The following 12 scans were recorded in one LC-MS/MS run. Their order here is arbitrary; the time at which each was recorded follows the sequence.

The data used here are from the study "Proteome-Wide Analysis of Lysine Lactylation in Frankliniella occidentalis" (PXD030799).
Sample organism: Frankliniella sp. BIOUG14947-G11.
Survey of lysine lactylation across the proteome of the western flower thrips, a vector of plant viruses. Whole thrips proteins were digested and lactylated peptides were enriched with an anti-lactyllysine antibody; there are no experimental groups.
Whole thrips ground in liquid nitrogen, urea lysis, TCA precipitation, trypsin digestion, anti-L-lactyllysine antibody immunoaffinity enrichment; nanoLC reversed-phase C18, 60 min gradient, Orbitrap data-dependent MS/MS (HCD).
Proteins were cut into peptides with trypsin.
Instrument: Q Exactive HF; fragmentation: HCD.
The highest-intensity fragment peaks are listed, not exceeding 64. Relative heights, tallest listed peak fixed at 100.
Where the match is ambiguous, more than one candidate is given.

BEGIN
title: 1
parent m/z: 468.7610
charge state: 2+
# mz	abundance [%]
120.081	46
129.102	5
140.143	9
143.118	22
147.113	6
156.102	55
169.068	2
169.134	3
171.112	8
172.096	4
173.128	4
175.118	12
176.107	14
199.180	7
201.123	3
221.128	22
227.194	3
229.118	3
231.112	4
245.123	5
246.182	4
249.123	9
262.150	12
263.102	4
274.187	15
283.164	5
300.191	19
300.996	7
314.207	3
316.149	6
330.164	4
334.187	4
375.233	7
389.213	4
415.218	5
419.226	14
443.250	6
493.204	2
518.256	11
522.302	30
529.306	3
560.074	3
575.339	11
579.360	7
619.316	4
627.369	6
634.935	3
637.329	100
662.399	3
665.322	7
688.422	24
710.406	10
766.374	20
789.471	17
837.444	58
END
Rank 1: VK[+72.0211]DFLSR
Assignment confidence: probable
Alternatives: none
Explained peaks: imm(F) at 120.081, internal LS-CO at 173.128, y1 at 175.118, internal LS at 201.123, y2-NH3 at 245.123, y2 at 262.150, internal DF at 263.102, b2-NH3 at 283.164, b2 at 300.191, internal K[+72.0211]D at 316.149, y3 at 375.233, b3 at 415.218, y6++ at 419.226, y4 at 522.302, y5-H2O at 619.316, y5 at 637.329, y6 at 837.444
Recorded at 37.7 min

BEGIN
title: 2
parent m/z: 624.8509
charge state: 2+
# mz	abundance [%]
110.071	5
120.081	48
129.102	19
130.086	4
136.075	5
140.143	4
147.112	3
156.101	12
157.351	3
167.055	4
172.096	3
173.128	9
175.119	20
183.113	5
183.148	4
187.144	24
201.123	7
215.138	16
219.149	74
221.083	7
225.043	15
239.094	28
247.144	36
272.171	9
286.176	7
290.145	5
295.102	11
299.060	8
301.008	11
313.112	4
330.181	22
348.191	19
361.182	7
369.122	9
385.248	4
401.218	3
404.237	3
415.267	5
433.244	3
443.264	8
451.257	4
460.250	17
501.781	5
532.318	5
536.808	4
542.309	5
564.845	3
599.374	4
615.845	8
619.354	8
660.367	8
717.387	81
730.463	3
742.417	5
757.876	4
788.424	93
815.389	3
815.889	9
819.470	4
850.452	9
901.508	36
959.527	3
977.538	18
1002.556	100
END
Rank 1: FVTLAGK[+72.0211]VADR
Assignment confidence: probable
Alternatives: none
Explained peaks: imm(F) at 120.081, internal VT-CO at 173.128, y1 at 175.119, internal VT-H2O at 183.113, internal TL-CO at 187.144, internal VT at 201.123, internal TL at 215.138, a2 at 219.149, b2 at 247.144, internal TLA at 286.176, y2 at 290.145, b3-H2O at 330.181, b3 at 348.191, y3 at 361.182, b4-H2O at 443.264, y8++ at 451.257, y4 at 460.250, y9++ at 501.781, y10-H2O++ at 542.309, parent-H2O++ at 615.845, y5 at 660.367, y6 at 717.387, y7 at 788.424, y8 at 901.508, y9 at 1002.556
Recorded at 45.3 min

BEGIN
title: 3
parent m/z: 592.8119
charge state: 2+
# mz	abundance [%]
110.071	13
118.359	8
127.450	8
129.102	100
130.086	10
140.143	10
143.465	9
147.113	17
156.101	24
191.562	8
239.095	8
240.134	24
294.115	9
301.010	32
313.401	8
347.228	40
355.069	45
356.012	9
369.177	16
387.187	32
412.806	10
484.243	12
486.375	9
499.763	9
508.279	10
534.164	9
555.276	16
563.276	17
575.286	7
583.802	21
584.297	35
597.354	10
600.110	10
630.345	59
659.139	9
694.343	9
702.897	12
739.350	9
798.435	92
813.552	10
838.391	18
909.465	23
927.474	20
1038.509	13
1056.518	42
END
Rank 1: KEEPAPGEK[+72.0211]K
Assignment confidence: probable
Alternatives: none
Explained peaks: y1-H2O at 129.102, y1-NH3 at 130.086, y1 at 147.113, b2-H2O at 240.134, y2 at 347.228, b3-H2O at 369.177, b3 at 387.187, b4 at 484.243, b5 at 555.276, parent-H2O++ at 583.802, parent-NH3++ at 584.297, y5 at 630.345, y7 at 798.435, b8 at 838.391, y8-H2O at 909.465, y8 at 927.474, b9 at 1038.509, y9 at 1056.518
Recorded at 12.8 min

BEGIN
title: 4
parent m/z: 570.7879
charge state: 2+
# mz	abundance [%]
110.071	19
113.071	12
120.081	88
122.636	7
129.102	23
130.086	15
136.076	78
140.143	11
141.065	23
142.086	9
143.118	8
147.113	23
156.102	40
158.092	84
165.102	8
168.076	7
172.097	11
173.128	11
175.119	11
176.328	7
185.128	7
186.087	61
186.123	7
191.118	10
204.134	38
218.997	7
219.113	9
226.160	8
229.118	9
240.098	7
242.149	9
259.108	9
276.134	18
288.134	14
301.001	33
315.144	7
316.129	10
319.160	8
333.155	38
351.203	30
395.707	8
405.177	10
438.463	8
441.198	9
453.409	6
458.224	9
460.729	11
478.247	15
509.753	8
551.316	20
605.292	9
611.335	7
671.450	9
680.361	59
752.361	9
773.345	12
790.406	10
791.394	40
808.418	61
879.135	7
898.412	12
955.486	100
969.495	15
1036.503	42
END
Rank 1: NAFQEK[+72.0211]FGK
Assignment confidence: probable
Alternatives: none
Explained peaks: imm(F) at 120.081, y1-H2O at 129.102, y1-NH3 at 130.086, y1 at 147.113, a2 at 158.092, b2-H2O at 168.076, b2 at 186.087, y2-H2O at 186.123, internal AF-CO at 191.118, y2 at 204.134, internal AF at 219.113, internal FQ at 276.134, b3-H2O at 315.144, b3-NH3 at 316.129, b3 at 333.155, y3 at 351.203, y6-H2O++ at 395.707, internal FQE at 405.177, internal QEK[+72.0211] at 458.224, y7++ at 478.247, y4 at 551.316, internal FQEK[+72.0211] at 605.292, y5 at 680.361, b6-NH3 at 773.345, y6-H2O at 790.406, y6-NH3 at 791.394, y6 at 808.418, y7 at 955.486
Recorded at 37.9 min

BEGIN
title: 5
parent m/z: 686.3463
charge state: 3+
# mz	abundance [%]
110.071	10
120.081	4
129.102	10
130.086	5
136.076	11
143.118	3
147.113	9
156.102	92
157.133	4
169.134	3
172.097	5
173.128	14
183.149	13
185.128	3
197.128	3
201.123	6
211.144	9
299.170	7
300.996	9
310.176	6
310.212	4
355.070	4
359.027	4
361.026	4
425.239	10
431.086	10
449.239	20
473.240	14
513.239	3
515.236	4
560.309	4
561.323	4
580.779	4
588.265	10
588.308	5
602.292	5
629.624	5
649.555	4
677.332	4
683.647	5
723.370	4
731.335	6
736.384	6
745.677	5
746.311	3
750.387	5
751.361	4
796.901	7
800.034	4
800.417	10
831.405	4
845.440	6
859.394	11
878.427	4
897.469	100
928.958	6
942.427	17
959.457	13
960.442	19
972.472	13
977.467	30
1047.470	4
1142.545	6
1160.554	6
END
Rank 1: LSTYHEQTK[+72.0211]PLVDYYK
Assignment confidence: probable
Alternatives: none
Explained peaks: imm(H) at 110.071, y1-H2O at 129.102, y1-NH3 at 130.086, imm(Y) at 136.076, y1 at 147.113, a2 at 173.128, internal PL-CO at 183.149, b2 at 201.123, internal PL at 211.144, y2 at 310.176, internal PLV at 310.212, internal PLVD at 425.239, y7++ at 449.239, y3 at 473.240, b9++ at 580.779, y4 at 588.265, b5 at 602.292, b11-NH3++ at 677.332, b6 at 731.335, internal PLVDYY at 751.361, y12++ at 796.901, y6 at 800.417, b7 at 859.394, y13++ at 878.427, y7 at 897.469, y14++ at 928.958, b8-H2O at 942.427, b8 at 960.442, y15++ at 972.472, b9-H2O at 1142.545, b9 at 1160.554
Recorded at 40.5 min

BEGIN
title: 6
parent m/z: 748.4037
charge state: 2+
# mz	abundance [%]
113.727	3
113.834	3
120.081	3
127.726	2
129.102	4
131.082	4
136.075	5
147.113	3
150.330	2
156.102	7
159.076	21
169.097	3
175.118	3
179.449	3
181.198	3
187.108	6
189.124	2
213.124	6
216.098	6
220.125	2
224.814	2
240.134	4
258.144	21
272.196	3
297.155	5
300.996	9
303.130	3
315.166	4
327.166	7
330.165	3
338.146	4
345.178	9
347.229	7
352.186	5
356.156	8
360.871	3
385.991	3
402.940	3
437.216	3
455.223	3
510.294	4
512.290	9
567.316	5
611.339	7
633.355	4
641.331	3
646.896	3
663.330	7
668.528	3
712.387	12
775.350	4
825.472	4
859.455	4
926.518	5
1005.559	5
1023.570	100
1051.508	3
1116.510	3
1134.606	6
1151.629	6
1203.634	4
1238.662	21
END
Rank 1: SAVSQPTITTYK[+72.0211]K
Assignment confidence: probable
Alternatives: none
Explained peaks: y1-H2O at 129.102, a2 at 131.082, imm(Y) at 136.075, y1 at 147.113, b2 at 159.076, internal VS-H2O at 169.097, internal VS at 187.108, internal SQ at 216.098, b3-H2O at 240.134, b3 at 258.144, internal VSQ-H2O at 297.155, internal VSQ at 315.166, b4-H2O at 327.166, b4 at 345.178, y2 at 347.229, b5-H2O at 455.223, y3 at 510.294, y8++ at 512.290, y9-H2O++ at 567.316, y4 at 611.339, y5 at 712.387, y6 at 825.472, y7 at 926.518, y8-H2O at 1005.559, y8 at 1023.570, y9-NH3 at 1134.606, y9 at 1151.629, y10 at 1238.662
Recorded at 34.6 min

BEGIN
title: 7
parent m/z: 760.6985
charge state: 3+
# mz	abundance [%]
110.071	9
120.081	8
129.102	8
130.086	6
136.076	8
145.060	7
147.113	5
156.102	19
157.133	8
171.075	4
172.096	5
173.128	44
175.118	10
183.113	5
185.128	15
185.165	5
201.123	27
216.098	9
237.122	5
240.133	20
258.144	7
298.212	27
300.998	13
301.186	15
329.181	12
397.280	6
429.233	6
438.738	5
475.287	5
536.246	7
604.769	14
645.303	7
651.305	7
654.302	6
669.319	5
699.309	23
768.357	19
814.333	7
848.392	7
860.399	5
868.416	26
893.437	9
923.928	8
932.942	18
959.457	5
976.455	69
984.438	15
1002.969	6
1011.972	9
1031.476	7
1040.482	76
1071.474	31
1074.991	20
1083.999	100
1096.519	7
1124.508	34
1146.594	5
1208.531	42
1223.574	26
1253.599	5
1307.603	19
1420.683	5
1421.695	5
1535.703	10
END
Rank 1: ISGASEK[+72.0211]DIVHSGLDYTMER
Assignment confidence: probable
Alternatives: none
Explained peaks: imm(H) at 110.071, imm(Y) at 136.076, internal SG at 145.060, a2 at 173.128, y1 at 175.118, b2-H2O at 183.113, b2 at 201.123, internal SGA at 216.098, b3-H2O at 240.133, b3 at 258.144, a4 at 301.186, b4 at 329.181, internal K[+72.0211]DI at 429.233, y4 at 536.246, y10++ at 604.769, y11-H2O++ at 645.303, y11++ at 654.302, y5 at 699.309, y13++ at 768.357, y6 at 814.333, b8 at 860.399, y14++ at 868.416, y15-H2O++ at 923.928, y15++ at 932.942, y16++ at 976.455, y8 at 984.438, y17-H2O++ at 1002.969, y17++ at 1011.972, y18-H2O++ at 1031.476, y18++ at 1040.482, y9 at 1071.474, y19-H2O++ at 1074.991, y19++ at 1083.999, y10 at 1208.531, y11 at 1307.603, y12 at 1420.683, y12 isotope at 1421.695, y13 at 1535.703
Recorded at 50.1 min

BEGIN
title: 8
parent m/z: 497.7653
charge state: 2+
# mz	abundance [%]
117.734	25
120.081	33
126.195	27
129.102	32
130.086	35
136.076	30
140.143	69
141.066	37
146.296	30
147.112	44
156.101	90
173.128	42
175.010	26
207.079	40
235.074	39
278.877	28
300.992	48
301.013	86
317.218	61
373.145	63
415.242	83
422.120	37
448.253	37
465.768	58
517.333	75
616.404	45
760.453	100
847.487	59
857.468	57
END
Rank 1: M[+15.9949]SGSVK[+72.0211]GLK
Assignment confidence: probable
Alternatives: none
Explained peaks: y1-H2O at 129.102, y1-NH3 at 130.086, y1 at 147.112, a2 at 207.079, b2 at 235.074, y3 at 317.218, y8-H2O++ at 415.242, parent-CH4SO++ at 465.768, y4 at 517.333, y5 at 616.404, y7 at 760.453, y8 at 847.487
Recorded at 19.5 min

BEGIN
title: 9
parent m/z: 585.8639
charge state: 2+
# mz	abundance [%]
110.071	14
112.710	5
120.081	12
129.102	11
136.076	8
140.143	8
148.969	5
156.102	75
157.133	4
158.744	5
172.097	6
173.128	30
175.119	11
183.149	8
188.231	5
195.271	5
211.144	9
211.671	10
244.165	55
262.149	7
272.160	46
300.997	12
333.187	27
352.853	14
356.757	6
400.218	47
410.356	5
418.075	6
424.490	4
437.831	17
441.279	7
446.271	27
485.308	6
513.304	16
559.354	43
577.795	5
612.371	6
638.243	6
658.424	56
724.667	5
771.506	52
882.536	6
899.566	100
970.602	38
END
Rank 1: K[+72.0211]AQIVLIASR
Assignment confidence: probable
Alternatives: none
Explained peaks: a1 at 173.128, y1 at 175.119, a2 at 244.165, y2 at 262.149, b2 at 272.160, y3 at 333.187, b3 at 400.218, y8-H2O++ at 441.279, y4 at 446.271, a4 at 485.308, b4 at 513.304, y5 at 559.354, b5 at 612.371, y6 at 658.424, y7 at 771.506, y8-NH3 at 882.536, y8 at 899.566, y9 at 970.602
Recorded at 43.9 min

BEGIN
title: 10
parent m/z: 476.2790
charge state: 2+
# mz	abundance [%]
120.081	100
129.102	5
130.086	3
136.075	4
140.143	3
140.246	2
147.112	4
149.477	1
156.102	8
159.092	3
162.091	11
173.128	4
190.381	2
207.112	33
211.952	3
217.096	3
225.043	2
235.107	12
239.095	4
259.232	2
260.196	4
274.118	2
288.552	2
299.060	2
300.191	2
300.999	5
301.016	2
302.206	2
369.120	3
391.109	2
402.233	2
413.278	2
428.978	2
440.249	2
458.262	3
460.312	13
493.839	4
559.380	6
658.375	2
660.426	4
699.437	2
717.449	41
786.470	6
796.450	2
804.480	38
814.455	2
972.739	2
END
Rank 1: FSGTVK[+72.0211]LK
Assignment confidence: probable
Alternatives: none
Explained peaks: imm(F) at 120.081, y1-H2O at 129.102, y1-NH3 at 130.086, y1 at 147.112, a2 at 207.112, b2-H2O at 217.096, b2 at 235.107, y2 at 260.196, b3-H2O at 274.118, internal VK[+72.0211] at 300.191, internal VK[+72.0211]L at 413.278, internal GTVK[+72.0211] at 458.262, y3 at 460.312, y4 at 559.380, y5 at 660.426, y6-H2O at 699.437, y6 at 717.449, y7-H2O at 786.470, y7 at 804.480
Recorded at 30.4 min

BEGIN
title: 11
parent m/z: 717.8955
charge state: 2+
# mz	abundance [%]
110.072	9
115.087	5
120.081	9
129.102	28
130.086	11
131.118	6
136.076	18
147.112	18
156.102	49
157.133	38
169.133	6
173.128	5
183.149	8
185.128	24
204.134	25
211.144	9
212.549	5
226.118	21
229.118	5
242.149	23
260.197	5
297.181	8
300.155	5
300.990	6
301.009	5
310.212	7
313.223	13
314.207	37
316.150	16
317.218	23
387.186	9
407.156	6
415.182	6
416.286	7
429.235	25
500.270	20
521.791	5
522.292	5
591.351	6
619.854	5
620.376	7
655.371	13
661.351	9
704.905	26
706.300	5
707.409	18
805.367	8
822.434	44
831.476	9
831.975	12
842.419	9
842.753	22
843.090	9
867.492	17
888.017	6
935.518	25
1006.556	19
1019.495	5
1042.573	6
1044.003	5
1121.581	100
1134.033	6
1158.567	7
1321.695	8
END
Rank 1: IK[+72.0211]DAIDSGFVLGK
Assignment confidence: probable
Alternatives: none
Explained peaks: imm(F) at 120.081, y1-H2O at 129.102, y1-NH3 at 130.086, y1 at 147.112, internal AI-CO at 157.133, internal AI at 185.128, y2 at 204.134, internal ID at 229.118, b2-NH3 at 297.181, internal DAI at 300.155, b2 at 314.207, internal K[+72.0211]D at 316.150, y3 at 317.218, internal K[+72.0211]DA at 387.186, internal DSGF at 407.156, internal DAID at 415.182, y4 at 416.286, b3 at 429.235, b4 at 500.270, y6 at 620.376, y12++ at 661.351, y7 at 707.409, y8 at 822.434, y9 at 935.518, y10 at 1006.556, b9 at 1019.495, y11 at 1121.581, y12 at 1321.695
Recorded at 55.6 min

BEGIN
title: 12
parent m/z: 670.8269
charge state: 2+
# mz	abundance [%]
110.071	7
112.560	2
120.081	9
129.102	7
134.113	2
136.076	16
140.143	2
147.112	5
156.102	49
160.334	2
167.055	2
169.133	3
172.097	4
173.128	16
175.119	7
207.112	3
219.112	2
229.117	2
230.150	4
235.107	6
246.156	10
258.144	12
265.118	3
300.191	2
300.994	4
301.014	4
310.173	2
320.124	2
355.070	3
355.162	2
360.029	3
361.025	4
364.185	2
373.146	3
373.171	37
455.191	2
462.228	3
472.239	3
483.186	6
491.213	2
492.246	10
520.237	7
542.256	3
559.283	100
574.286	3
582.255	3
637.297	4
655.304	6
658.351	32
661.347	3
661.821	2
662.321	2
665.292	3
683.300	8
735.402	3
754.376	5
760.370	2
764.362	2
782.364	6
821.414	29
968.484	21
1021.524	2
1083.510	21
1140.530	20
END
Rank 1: K[+72.0211]GDFYVPSEAR
Assignment confidence: probable
Alternatives: none
Explained peaks: imm(F) at 120.081, imm(Y) at 136.076, a1 at 173.128, y1 at 175.119, a2 at 230.150, y2 at 246.156, b2 at 258.144, internal GDF at 320.124, b3-H2O at 355.162, b3 at 373.171, y4 at 462.228, internal GDFY at 483.186, a4 at 492.246, b4 at 520.237, y9++ at 542.256, y5 at 559.283, a5 at 655.304, y6 at 658.351, parent-H2O++ at 661.821, parent-H2O++ isotope at 662.321, b5-H2O at 665.292, b5 at 683.300, a6 at 754.376, b6-H2O at 764.362, b6 at 782.364, y7 at 821.414, y8 at 968.484, y9 at 1083.510, y10 at 1140.530
Recorded at 40.2 min